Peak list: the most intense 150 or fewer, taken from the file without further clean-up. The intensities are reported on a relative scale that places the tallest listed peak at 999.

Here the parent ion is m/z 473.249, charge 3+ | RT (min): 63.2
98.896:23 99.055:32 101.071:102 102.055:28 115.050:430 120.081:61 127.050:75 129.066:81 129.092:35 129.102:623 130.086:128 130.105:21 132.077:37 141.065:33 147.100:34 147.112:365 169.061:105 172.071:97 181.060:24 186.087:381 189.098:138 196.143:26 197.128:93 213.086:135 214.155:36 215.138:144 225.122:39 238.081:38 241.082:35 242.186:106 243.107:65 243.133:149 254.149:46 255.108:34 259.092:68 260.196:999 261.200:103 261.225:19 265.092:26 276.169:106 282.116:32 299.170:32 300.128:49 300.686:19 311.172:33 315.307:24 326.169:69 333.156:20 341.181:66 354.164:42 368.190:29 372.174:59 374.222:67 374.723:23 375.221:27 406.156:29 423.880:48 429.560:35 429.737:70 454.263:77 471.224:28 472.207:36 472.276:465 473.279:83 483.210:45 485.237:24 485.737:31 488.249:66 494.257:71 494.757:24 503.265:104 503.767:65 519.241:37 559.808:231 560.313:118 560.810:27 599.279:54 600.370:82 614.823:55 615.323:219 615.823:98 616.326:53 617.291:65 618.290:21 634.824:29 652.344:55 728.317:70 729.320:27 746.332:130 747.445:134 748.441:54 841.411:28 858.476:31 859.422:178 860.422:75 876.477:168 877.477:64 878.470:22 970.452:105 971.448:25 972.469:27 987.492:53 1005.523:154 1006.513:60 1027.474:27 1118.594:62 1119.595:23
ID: GGGQLEEFKPDIK
Posterior probability: 0.99
Also possible: none
Modified residues: none
Elemental formula: C63H100N16O21
Calculated mass: 1416.7249 Da
Matched intensity: 70%
Backbone bonds with an ion: 10 of 12
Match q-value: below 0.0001
Protein match: NAD-disulfide oxidoreductase (BATR1942_13880, A0ABM5M0M1)
Position in protein: 340-352
Organism: Bacillus atrophaeus
Observed mass: 1416.725 Da
Order taken from the database: K9-P10
Annotation: 101.07 immonium Q; 102.06 immonium E; 115.05 b2; 120.08 immonium F; 129.10 y1-H2O; 130.09 y1-NH3; 130.11 y1-H2O iso1; 147.11 y1; 172.07 b3; 186.09 int(GQ); 213.09 int(PD); 215.14 int(LE-CO); 225.12 int(LE-H2O); 241.08 int(EE-H2O); 242.19 y2-H2O; 243.11 int(GGQ); 243.13 int(LE); 259.09 int(EE); 260.20 y2; 261.20 y2 iso1; 276.17 int(FK); 282.12 b4-H2O; 299.17 int(GQL); 300.13 b4; 300.69 y5(2+); 326.17 int(PDI); 341.18 int(KPD); 354.16 int(LEE-H2O); 372.17 int(LEE); 374.22 y6(2+); 374.72 y6(2+) iso1; 375.22 y3; 429.74 y7-H2O(2+); 454.26 y4-H2O; 488.25 int(FKPD); 494.26 y8-H2O(2+); 494.76 y8-H2O(2+) iso1; 503.27 y8(2+); 503.77 y8(2+) iso1; 519.24 int(LEEF); 559.81 y9(2+); 560.31 y9(2+) iso1; 560.81 y9(2+) iso2; 600.37 y5; 614.82 y10-H2O(2+); 615.32 y10-NH3(2+); 615.82 y10-NH3(2+) iso1; 616.33 y10-NH3(2+) iso2; 652.34 y11(2+); 747.45 y6; 858.48 y7-H2O; 876.48 y7; 877.48 y7 iso1; 1005.52 y8; 1118.59 y9; 1119.60 y9 iso1

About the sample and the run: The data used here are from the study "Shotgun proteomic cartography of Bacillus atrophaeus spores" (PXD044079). The sample was taken from Bacillus atrophaeus ATCC 9372. Conditions of this sample: strain: ATCC 9372; material: spores; extract: SDS-PAGE single band, trypsin digest. Digested with trypsin. Tandem mass spectra were obtained on Q Exactive HF.